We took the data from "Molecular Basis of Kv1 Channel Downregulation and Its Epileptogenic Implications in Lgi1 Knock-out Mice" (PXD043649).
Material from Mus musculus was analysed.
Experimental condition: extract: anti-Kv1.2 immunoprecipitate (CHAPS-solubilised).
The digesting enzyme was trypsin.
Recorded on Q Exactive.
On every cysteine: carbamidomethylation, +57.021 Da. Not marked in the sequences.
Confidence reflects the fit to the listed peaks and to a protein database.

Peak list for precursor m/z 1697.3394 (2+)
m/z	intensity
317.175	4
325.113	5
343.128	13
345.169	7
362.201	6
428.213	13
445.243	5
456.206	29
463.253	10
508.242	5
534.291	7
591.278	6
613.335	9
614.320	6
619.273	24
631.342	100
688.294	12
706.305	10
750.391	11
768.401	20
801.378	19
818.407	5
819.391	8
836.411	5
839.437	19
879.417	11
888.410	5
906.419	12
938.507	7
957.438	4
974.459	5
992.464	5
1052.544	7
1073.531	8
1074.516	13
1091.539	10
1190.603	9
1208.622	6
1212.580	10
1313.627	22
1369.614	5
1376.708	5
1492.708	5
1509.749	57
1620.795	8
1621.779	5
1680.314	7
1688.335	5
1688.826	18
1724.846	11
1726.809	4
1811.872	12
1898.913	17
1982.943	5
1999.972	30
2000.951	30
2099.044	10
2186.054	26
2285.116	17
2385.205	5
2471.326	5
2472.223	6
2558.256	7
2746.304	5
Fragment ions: 362.201 is y3 +NTK, 463.253 is y4 +T, 534.291 is y5 +A, 631.342 is y6 +P, 768.401 is y7 +H, 839.437 is y8 +A, 938.507 is y9 +V, 1052.544 is y10 +N, 1212.580 is y11 +C, 1313.627 is y12 +T, 1509.749 is y14 +PV, 1724.846 is y16 +SQ, 1811.872 is y17 +S, 1898.913 is y18 +S, 1999.972 is y19 +T, 2099.044 is y20 +V, 2186.054 is y21 +S, 2285.116 is y22 +V, 2558.256 is y25 +SSV, 836.411 is b8, 1208.622 is b12, 445.243 is y4-H2O, 613.335 is y6-H2O, 614.320 is y6-NH3, 750.391 is y7-H2O, 1492.708 is y14-NH3, 1620.795 is y15-NH3, 1982.943 is y19-NH3, 343.128 is b4-NH3, 456.206 is b5-NH3, 619.273 is b6-NH3, 706.305 is b7-NH3, 818.407 is b8-H2O, 819.391 is b8-NH3, 906.419 is b9-NH3, 992.464 is b10-H2O, 1091.539 is b11-H2O, 1190.603 is b12-H2O, 1376.708 is b14-H2O, 2746.304 is b27-NH3, 1688.335 is p-H2O²⁺, 1688.826 is p-NH3²⁺
Candidates, best first:
* QSSGLYSLSSVVSVTSSSQPVTCNVAHPATNTK 0.99
Modifications: only the fixed ones
Elemental formula: C142H233N41O53S
Calculated mass: 3392.6518 Da
Matched intensity: 77%
Neutral mass: 3392.664 Da
Order taken from the database: Q1-L8, S9-V11, S18-Q19, P20-V21, N31-K33